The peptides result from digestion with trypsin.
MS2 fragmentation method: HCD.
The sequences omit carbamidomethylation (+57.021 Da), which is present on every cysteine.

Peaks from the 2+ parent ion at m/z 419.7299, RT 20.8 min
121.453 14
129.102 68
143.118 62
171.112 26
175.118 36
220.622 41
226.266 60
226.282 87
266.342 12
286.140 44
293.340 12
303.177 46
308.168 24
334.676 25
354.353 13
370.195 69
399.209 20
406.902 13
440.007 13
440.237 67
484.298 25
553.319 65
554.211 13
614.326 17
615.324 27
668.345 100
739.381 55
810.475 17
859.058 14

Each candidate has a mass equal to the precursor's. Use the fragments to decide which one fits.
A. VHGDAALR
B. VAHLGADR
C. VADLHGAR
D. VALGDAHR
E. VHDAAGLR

It's C: VADLHGAR. Tally of matched b and y ions: 3 for A, 7 for B, 11 for C, 6 for D and 3 for E.

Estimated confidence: almost certain
Matched peaks:
y1: 175.12
y3: 303.18
y4: 440.24
y4(2+): 220.62
y5: 553.32
y6: 668.35
y6(2+): 334.68
y7: 739.38
y7(2+): 370.20
b2: 171.11
b3: 286.14
a2: 143.12
int. LHG: 308.17